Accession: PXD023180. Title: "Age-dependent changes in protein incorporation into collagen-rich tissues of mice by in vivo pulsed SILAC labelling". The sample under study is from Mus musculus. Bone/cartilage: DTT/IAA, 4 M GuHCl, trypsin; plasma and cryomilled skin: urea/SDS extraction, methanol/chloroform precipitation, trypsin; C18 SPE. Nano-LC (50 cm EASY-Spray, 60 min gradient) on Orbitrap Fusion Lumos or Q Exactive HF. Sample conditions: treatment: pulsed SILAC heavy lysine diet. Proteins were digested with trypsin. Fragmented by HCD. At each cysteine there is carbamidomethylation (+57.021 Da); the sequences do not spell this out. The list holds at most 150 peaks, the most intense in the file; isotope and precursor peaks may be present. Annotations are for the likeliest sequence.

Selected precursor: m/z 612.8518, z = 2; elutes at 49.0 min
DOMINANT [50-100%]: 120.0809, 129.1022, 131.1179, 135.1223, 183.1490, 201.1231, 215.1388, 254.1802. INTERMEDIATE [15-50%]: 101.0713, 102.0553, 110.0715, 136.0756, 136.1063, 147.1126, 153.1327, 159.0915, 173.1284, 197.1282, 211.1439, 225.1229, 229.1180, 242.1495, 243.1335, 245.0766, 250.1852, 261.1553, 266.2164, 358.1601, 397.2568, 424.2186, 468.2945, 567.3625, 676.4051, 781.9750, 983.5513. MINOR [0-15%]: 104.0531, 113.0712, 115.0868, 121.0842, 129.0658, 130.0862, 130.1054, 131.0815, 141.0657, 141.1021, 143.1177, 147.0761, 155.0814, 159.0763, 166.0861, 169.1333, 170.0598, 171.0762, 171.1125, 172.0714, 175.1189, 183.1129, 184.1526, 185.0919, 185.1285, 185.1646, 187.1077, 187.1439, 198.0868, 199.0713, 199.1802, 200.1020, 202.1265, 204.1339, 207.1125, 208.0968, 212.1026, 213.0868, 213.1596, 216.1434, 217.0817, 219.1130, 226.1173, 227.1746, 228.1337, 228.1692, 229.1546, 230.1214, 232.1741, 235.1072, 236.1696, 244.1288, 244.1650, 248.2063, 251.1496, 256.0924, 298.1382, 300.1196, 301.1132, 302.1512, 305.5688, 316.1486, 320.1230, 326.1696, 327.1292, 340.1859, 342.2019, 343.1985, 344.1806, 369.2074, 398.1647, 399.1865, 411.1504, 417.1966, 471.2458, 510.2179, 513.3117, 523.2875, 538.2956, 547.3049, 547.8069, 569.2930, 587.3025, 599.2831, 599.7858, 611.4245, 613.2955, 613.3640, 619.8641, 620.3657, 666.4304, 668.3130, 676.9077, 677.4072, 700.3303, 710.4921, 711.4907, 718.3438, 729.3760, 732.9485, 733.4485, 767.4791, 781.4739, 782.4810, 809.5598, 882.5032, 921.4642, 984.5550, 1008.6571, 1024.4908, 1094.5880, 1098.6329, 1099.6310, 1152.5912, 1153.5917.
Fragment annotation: 153.1327 [y1]; 266.2164 [y2]; 397.2568 [y3]; 468.2945 [y4]; 567.3625 [y5]; 666.4304 [y6]; 767.4791 [y7]; 882.5032 [y8]; 983.5513 [y9]; 242.1495 [b2]; 343.1985 [b3]; 135.1223 [y1-H2O]; 136.1063 [y1-NH3]; 248.2063 [y2-H2O]; 1094.5880 [y10-NH3]; 547.3049 [y10-H2O(2+)]; 225.1229 [b2-NH3]; 326.1696 [b3-NH3]; 101.0713 [Imm-Q]; 104.0531 [Imm-M]; 547.8069 [y10-H2O(2+)+i]; 984.5550 [y9+i]
Possible sequences: {"IQTDTVVAMLK(+6)": "99%"}
PTMs: a heavy SILAC label on K11 | Chemical formula: C47[13C]6H95N13O17S | Theoretical neutral mass: 1223.6891 Da | Precursor error: -0.0 ppm | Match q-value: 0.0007 | Measured neutral mass: 1223.689 Da